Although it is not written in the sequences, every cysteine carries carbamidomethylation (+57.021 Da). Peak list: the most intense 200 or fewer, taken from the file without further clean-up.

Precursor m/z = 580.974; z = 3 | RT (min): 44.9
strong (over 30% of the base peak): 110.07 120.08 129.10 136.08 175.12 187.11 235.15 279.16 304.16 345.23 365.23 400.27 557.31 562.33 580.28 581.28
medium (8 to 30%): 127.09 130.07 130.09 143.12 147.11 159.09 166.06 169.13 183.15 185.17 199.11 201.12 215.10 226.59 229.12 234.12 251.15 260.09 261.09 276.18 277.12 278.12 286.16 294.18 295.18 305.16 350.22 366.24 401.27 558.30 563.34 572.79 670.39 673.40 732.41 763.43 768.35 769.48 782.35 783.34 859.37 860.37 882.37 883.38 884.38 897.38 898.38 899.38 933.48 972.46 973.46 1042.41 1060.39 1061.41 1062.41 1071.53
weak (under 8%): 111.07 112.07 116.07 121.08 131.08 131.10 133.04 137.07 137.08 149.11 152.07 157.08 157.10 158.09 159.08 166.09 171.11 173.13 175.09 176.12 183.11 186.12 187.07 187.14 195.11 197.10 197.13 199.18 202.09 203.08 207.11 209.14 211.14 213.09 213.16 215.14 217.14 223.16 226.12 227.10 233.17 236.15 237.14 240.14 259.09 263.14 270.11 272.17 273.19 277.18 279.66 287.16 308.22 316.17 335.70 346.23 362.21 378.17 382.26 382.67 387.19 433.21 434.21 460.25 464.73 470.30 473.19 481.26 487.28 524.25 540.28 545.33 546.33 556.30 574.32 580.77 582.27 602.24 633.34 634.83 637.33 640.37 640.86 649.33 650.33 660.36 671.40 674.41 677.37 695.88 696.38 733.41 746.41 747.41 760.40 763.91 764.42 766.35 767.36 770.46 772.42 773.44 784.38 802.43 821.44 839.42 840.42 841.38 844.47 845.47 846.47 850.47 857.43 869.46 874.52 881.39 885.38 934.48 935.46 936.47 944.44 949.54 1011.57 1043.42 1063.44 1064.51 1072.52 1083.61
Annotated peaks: y5 at 557.31 | y1 at 175.12 | a2 at 187.11 | y5^2 at 279.16 | y3 at 345.23 | b7 at 859.37 | b8 at 972.46 | y6 at 670.39 | y5 13C at 558.30 | b9 at 1071.53 | b8 13C at 973.46 | b2 at 215.10 | b7 13C at 860.37 | y5^2 13C at 279.66 | y4 at 460.25 | y1-NH3 at 158.09 | y3 13C at 346.23 | int PN[Deamidated]G at 270.11 | int EEK at 387.19 | y13^2 at 763.91 | b4 at 473.19 | int KEIV at 470.30 | y5-NH3 at 540.28 | y6^2 at 335.70
Match: DVEEEKEIVLPN[Deamidated]GIR
P(correct): 99%
Other possibilities: -
Chemical formula: C75H125N19O28
Calculated monoisotopic mass: 1739.8941 Da
Intensity explained: 18%
Bonds covered: 9 of 14
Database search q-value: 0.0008
Observed mass: 1739.900 Da

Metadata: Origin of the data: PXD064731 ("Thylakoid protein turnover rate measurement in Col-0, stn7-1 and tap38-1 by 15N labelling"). Sample: Arabidopsis thaliana. Recorded for this sample: strain: Col-0; genotype: wild type; treatment: 15N metabolic labelling. Proteins were proteolysed with trypsin. MS2 spectra: HCD, acquired on Orbitrap Exploris 240.